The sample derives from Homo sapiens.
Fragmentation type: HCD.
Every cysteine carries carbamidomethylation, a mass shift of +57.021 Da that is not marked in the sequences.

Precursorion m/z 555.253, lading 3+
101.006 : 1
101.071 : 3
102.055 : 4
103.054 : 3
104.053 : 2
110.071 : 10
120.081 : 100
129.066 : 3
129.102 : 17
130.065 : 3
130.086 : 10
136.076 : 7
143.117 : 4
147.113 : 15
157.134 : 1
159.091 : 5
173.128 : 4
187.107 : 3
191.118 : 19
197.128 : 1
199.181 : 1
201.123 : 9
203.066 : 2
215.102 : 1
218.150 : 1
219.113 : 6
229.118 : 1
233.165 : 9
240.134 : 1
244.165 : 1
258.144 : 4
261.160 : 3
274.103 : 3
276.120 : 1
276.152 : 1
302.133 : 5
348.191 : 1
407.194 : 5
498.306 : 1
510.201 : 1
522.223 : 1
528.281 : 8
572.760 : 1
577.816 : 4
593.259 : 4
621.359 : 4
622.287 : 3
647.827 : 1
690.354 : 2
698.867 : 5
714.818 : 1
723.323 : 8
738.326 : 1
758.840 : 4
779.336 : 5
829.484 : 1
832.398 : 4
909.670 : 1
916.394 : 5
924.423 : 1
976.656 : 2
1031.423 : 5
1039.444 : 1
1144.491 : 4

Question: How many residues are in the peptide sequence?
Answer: 14 residues long.

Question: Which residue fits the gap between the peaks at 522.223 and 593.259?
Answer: The gap equals 71.036 and corresponds to alanine (A), which has a residue mass of 71.037.

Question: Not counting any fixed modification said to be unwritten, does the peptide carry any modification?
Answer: Negative.

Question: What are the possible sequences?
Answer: FASDVLDHWADMEK (99%)

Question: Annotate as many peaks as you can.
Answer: 102.055 -> imm. E, 104.053 -> imm. M, 110.071 -> imm. H, 120.081 -> imm. F, 129.102 -> y1-H2O+, 130.086 -> y1-NH3+, 147.113 -> y1+, 159.091 -> imm. W, 187.107 -> int. DV-CO, 191.118 -> a2+, 201.123 -> int. LD-CO, 203.066 -> int. SD, 215.102 -> int. DV, 219.113 -> b2+, 229.118 -> int. LD, 258.144 -> y2-H2O+, 274.103 -> int. ASD, 276.152 -> y2+, 302.133 -> int. SDV, 407.194 -> y3+, 522.223 -> y4+, 572.760 -> y9++, 593.259 -> y5+, 622.287 -> y10++, 714.818 -> y12-NH3++, 723.323 -> y12++, 758.840 -> y13++, 779.336 -> y6+, 916.394 -> y7+, 1031.423 -> y8+, 1144.491 -> y9+

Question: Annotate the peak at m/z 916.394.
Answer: m/z 916.394: y7+, the last 7 residues (HWADMEK), charge 1+.

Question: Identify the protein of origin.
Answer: Acyl-coenzyme A synthetase ACSM2A, mitochondrial (ACSM2A, Q08AH3), residues 46 to 59; number of other genes with the same peptide: 1.

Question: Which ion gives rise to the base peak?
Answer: The identity of the m/z 120.081 peak is imm. F: the immonium ion of phenylalanine.